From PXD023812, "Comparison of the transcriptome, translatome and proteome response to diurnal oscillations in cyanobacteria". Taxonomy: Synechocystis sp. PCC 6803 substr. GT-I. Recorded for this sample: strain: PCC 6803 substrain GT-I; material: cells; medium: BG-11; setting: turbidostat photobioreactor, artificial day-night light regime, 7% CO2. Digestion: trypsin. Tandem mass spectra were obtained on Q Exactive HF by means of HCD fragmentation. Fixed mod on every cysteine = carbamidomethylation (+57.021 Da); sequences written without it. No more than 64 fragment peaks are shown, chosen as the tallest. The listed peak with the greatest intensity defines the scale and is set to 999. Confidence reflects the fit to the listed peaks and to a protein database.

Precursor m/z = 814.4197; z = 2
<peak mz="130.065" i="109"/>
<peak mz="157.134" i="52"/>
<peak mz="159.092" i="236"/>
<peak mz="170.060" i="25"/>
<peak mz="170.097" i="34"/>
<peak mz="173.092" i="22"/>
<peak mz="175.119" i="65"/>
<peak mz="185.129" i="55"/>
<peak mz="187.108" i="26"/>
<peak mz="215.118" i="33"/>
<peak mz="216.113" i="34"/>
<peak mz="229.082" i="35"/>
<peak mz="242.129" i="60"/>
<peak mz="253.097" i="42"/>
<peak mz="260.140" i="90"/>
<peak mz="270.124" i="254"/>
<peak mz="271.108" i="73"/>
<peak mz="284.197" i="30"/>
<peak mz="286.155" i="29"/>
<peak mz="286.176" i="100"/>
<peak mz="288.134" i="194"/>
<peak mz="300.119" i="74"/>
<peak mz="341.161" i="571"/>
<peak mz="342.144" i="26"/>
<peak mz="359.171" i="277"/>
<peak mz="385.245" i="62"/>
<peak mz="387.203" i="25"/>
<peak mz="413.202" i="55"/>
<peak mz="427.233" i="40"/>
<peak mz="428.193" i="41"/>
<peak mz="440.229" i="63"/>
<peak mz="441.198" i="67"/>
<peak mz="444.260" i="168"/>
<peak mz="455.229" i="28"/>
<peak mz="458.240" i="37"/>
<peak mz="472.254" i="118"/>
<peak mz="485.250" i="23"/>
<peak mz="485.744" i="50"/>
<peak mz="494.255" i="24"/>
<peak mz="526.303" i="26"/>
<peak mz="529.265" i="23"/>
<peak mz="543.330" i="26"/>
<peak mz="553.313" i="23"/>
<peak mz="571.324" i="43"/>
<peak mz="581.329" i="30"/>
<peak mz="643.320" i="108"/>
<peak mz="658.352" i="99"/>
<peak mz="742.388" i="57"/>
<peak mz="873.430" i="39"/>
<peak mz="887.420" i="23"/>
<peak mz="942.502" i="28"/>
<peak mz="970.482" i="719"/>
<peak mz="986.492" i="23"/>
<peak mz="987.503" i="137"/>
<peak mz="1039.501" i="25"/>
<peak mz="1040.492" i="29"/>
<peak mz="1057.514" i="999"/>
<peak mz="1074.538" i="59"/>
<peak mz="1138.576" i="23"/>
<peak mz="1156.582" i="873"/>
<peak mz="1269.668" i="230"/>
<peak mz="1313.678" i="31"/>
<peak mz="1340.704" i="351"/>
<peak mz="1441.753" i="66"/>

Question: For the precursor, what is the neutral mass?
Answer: The expression (m/z − 1.00728) × 2 evaluates to 1626.825 Da.

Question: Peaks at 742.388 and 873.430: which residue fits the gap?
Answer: Gap: 131.042 | Match: methionine (M) | Residue mass: 131.040

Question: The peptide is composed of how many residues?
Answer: The peptide is 14 residues long.

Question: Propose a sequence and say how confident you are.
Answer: WTAIVSPMVGTFYR 99%

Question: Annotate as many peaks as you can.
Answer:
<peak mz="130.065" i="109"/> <?>
<peak mz="157.134" i="52"/> <int. AI-CO>
<peak mz="159.092" i="236"/> <immonium W>
<peak mz="170.060" i="25"/> <?>
<peak mz="170.097" i="34"/> <?>
<peak mz="173.092" i="22"/> <int. TA>
<peak mz="175.119" i="65"/> <y1>
<peak mz="185.129" i="55"/> <int. AI>
<peak mz="187.108" i="26"/> <int. VS>
<peak mz="215.118" i="33"/> <?>
<peak mz="216.113" i="34"/> <?>
<peak mz="229.082" i="35"/> <?>
<peak mz="242.129" i="60"/> <?>
<peak mz="253.097" i="42"/> <?>
<peak mz="260.140" i="90"/> <a2>
<peak mz="270.124" i="254"/> <b2-H2O>
<peak mz="271.108" i="73"/> <?>
<peak mz="284.197" i="30"/> <int. AIV>
<peak mz="286.155" i="29"/> <?>
<peak mz="286.176" i="100"/> <int. TAI>
<peak mz="288.134" i="194"/> <b2>
<peak mz="300.119" i="74"/> <?>
<peak mz="341.161" i="571"/> <b3-H2O>
<peak mz="342.144" i="26"/> <?>
<peak mz="359.171" i="277"/> <b3>
<peak mz="385.245" i="62"/> <int. TAIV>
<peak mz="387.203" i="25"/> <?>
<peak mz="413.202" i="55"/> <?>
<peak mz="427.233" i="40"/> <?>
<peak mz="428.193" i="41"/> <?>
<peak mz="440.229" i="63"/> <?>
<peak mz="441.198" i="67"/> <?>
<peak mz="444.260" i="168"/> <a4>
<peak mz="455.229" i="28"/> <?>
<peak mz="458.240" i="37"/> <?>
<peak mz="472.254" i="118"/> <b4>
<peak mz="485.250" i="23"/> <y3>
<peak mz="485.744" i="50"/> <y8 2+>
<peak mz="494.255" i="24"/> <?>
<peak mz="526.303" i="26"/> <?>
<peak mz="529.265" i="23"/> <y9 2+>
<peak mz="543.330" i="26"/> <a5>
<peak mz="553.313" i="23"/> <b5-H2O>
<peak mz="571.324" i="43"/> <b5>
<peak mz="581.329" i="30"/> <?>
<peak mz="643.320" i="108"/> <y5>
<peak mz="658.352" i="99"/> <b6>
<peak mz="742.388" i="57"/> <y6>
<peak mz="873.430" i="39"/> <y7>
<peak mz="887.420" i="23"/> <?>
<peak mz="942.502" i="28"/> <?>
<peak mz="970.482" i="719"/> <y8>
<peak mz="986.492" i="23"/> <?>
<peak mz="987.503" i="137"/> <?>
<peak mz="1039.501" i="25"/> <y9-H2O>
<peak mz="1040.492" i="29"/> <y9-NH3>
<peak mz="1057.514" i="999"/> <y9>
<peak mz="1074.538" i="59"/> <?>
<peak mz="1138.576" i="23"/> <y10-H2O>
<peak mz="1156.582" i="873"/> <y10>
<peak mz="1269.668" i="230"/> <y11>
<peak mz="1313.678" i="31"/> <?>
<peak mz="1340.704" i="351"/> <y12>
<peak mz="1441.753" i="66"/> <y13>

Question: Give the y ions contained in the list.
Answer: y1, y3, y5, y6, y7, y8, y9, y10, y11, y12 and y13.

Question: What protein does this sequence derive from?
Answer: Biotin carboxyl carrier protein of acetyl-CoA carboxylase (accB, Q55120), residues 77 to 90.